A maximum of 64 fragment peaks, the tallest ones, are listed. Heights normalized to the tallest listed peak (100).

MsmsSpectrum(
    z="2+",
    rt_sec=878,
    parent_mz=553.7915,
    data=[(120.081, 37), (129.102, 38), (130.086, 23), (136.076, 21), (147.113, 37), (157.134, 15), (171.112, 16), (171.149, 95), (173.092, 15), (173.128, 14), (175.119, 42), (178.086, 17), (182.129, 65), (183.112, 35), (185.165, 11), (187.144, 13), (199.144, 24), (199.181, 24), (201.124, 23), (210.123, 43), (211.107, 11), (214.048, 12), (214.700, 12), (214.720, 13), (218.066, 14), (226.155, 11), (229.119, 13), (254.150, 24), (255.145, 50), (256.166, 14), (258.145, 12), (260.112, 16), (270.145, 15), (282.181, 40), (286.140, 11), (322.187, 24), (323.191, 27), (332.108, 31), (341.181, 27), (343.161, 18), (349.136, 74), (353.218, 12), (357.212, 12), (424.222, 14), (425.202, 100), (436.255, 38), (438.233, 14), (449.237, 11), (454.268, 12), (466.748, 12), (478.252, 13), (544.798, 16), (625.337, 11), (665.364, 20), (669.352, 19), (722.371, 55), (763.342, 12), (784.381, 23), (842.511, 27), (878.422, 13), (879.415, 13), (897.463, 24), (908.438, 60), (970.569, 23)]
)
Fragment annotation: y1 +K at 147.113, y4 +TTE at 478.252, y6 +PF at 722.371, y8 +GE at 908.438, b2 +VV at 199.144, b3 +G at 256.166, y1-H2O at 129.102, y1-NH3 at 130.086, y2-H2O at 258.145, a2 at 171.149, internal VGE at 286.140, imm. F at 120.081
Best match: VVGEPFTTEK
Confidence in the match: very strong
Monoisotopic mass: 1105.5655 Da
Precursor error: +2.6 ppm
Intensity explained: 26%
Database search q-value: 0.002
Residues whose order the peaks leave open: P5-F6, T7-E9

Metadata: Digestion was done with trypsin. Mass spectrometer: Q Exactive HF. Fragmentation method: HCD.